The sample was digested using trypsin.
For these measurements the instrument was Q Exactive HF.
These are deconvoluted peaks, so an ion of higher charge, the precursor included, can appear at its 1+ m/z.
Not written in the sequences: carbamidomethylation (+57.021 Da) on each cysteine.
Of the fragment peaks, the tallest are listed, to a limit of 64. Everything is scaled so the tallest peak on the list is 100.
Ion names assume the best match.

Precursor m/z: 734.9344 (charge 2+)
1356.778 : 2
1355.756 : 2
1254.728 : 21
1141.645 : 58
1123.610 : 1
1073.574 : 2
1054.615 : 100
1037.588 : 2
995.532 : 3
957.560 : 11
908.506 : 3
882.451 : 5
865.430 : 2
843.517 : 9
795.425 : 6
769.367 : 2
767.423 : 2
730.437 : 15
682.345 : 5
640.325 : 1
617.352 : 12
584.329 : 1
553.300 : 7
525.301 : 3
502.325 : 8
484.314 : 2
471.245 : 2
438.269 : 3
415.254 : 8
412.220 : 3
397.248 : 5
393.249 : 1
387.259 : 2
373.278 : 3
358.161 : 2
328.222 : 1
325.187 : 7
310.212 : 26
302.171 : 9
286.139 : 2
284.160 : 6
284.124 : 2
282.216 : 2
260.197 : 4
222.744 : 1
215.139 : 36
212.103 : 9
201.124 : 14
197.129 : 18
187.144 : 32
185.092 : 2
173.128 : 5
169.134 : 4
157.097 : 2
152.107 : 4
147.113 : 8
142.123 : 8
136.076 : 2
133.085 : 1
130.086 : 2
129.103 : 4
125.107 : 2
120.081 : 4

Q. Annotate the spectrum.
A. 147.113 (y_1 +K) | 260.197 (y_2 +L) | 373.278 (y_3 +L) | 502.325 (y_4 +E) | 617.352 (y_5 +D) | 730.437 (y_6 +L) | 843.517 (y_7 +L) | 957.560 (y_8 +N) | 1054.615 (y_9 +P) | 1141.645 (y_10 +S) | 1254.728 (y_11 +I) | 215.139 (b_2 +LT) | 328.222 (b_3 +I) | 415.254 (b_4 +S) | 129.103 (y_1-H2O) | 130.086 (y_1-NH3) | 484.314 (y_4-H2O) | 1037.588 (y_9-NH3) | 197.129 (b_2-H2O) | 310.212 (b_3-H2O) | 397.248 (b_4-H2O) | 187.144 (a_2) | 387.259 (a_4) | 157.097 (int. SP-CO) | 173.128 (int. IS-CO) | 185.092 (int. SP) | 201.124 (int. IS) | 212.103 (int. PN) | 284.160 (int. TIS-H2O) | 302.171 (int. TIS) | 325.187 (int. PNL) | 358.161 (int. LDE) | 412.220 (int. ISPN) | 438.269 (int. PNLL) | 471.245 (int. LLDE) | 553.300 (int. PNLLD) | 682.345 (int. PNLLDE)

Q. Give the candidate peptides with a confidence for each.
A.
* LTISPNLLDELLK, firm

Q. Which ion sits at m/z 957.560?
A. The ion y_8 accounts for m/z 957.560: the last 8 residues (NLLDELLK), charge 1+.

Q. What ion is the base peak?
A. For m/z 1054.615, the assignment is y_9: the last 9 residues (PNLLDELLK), charge 1+.

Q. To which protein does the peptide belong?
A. Transaldolase (BJF96_g5255, A0A444RSW9), residues 243 to 255.

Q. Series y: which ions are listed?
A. y1, y2, y3, y4, y5, y6, y7, y8, y9, y10 and y11.